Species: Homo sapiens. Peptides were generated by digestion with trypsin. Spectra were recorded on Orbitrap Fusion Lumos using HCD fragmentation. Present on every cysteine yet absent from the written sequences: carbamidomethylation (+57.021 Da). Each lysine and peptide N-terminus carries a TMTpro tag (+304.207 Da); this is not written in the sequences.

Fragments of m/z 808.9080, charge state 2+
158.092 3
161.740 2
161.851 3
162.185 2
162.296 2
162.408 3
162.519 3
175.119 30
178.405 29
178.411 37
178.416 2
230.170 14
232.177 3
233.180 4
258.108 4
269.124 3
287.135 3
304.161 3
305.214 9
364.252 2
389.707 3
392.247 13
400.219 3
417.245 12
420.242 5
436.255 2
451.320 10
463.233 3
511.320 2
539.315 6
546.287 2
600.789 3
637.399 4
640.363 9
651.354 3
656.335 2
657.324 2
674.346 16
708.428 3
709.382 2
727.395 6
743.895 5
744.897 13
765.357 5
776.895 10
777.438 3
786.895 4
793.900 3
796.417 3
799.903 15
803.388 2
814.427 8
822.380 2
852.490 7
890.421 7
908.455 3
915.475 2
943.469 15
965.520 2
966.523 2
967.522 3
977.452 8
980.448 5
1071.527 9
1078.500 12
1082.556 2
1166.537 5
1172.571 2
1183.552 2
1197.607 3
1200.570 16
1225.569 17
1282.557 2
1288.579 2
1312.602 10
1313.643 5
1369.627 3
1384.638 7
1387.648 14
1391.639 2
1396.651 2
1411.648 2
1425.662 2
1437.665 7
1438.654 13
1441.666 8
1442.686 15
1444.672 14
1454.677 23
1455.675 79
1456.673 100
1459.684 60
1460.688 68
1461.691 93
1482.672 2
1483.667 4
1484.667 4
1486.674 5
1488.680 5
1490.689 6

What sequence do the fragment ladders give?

Precursor m/z 808.9080 at 2+ works out to 1615.801 Da neutral mass.

y series, reading in from the C-terminus, initial value water plus a proton (19.018):
y1 175.119: +156.101 = R
y2 304.161: +129.042 = E
y3 417.245: +113.084 = L/I
y4 546.287: +129.042 = E
y5 674.346: +128.059 = Q
y6 803.388: +129.042 = E
y7 890.421: +87.033 = S
y8 977.452: +87.031 = S
y9 1078.500: +101.048 = T
y10 1225.569: +147.069 = F
Subtracting the last y ion from MH+: 391.24 = S with the terminal +304.21

b series, reading in from the N-terminus, initial value a proton (1.007):
b1 392.247: +391.240 = S with the terminal +304.21
b2 539.315: +147.068 = F
b3 640.363: +101.048 = T
b4 727.395: +87.032 = S
b5 814.427: +87.032 = S
b6 943.469: +129.042 = E
b7 1071.527: +128.058 = Q
b8 1200.570: +129.043 = E
b9 1313.643: +113.073 = L/I
b10 1442.686: +129.043 = E
Difference between MH+ less water and the last b ion: 156.11 = R

Matched peptide: SFTSSEQELER. Calculated mass: 1615.801 Da. Caveat: nothing in these steps tells L from I.

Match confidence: 99%
Assigned peaks: 175.12 (y1+) | 304.16 (y2+) | 417.25 (y3+) | 546.29 (y4+) | 674.35 (y5+) | 803.39 (y6+) | 890.42 (y7+) | 977.45 (y8+) | 1078.50 (y9+) | 1225.57 (y10+) | 392.25 (b1+) | 539.32 (b2+) | 640.36 (b3+) | 727.40 (b4+) | 814.43 (b5+) | 943.47 (b6+) | 1071.53 (b7+) | 1200.57 (b8+) | 1313.64 (b9+) | 1442.69 (b10+) | 158.09 (y1-NH3+) | 287.14 (y2-NH3+) | 400.22 (y3-NH3+) | 656.34 (y5-H2O+) | 657.32 (y5-NH3+) | 709.38 (b4-H2O+) | 796.42 (b5-H2O+) | 1183.55 (b8-NH3+) | 1425.66 (b10-NH3+) | 364.25 (a1+) | 511.32 (a2+) | 915.48 (a6+) | 1172.57 (a8+) | 799.90 (p-H2O++) | 305.21 (tag ion)